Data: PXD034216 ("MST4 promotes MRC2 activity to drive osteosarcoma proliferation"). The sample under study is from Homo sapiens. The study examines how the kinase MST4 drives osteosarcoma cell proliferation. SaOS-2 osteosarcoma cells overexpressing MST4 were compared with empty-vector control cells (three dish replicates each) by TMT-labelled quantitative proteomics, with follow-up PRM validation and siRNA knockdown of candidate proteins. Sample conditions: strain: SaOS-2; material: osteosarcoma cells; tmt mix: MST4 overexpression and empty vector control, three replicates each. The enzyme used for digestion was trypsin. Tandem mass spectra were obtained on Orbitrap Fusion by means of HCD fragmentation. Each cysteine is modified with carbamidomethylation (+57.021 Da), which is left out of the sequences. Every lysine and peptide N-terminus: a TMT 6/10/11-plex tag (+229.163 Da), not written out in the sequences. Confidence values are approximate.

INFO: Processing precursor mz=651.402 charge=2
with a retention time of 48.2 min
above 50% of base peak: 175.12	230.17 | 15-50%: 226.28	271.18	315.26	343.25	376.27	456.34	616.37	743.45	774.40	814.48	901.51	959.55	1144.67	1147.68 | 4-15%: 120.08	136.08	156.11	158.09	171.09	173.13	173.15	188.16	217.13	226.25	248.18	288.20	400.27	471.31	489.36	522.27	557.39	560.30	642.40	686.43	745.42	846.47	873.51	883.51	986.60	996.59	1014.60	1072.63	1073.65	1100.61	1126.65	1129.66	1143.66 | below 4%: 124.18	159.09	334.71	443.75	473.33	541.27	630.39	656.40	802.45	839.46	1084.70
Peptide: IITEGASILR
Estimated confidence: very strong, 99%
Mods: only the fixed ones
Molecular formula: C55[13C]4H105N14[15N]O17
Theoretical neutral mass: 1300.7917 Da
Share of listed intensity explained: 60%
Backbone bonds with an ion: 9 of 9
Organism: Homo sapiens
Order taken from the database: none
Matched peaks: 175.12 [y1 +R], 288.20 [y2 +L], 616.37 [y6], 745.42 [y7 +E], 846.47 [y8 +T], 959.55 [y9 +I], 343.25 [b1 +I], 456.34 [b2 +I], 557.39 [b3 +T], 686.43 [b4 +E], 743.45 [b5 +G], 814.48 [b6 +A], 901.51 [b7 +S], 1014.60 [b8 +I], 158.09 [y1-NH3], 271.18 [y2-NH3], 883.51 [b7-H2O], 996.59 [b8-H2O], 315.26 [a1], 642.40 [prec-H2O++], 230.17 [whole tag]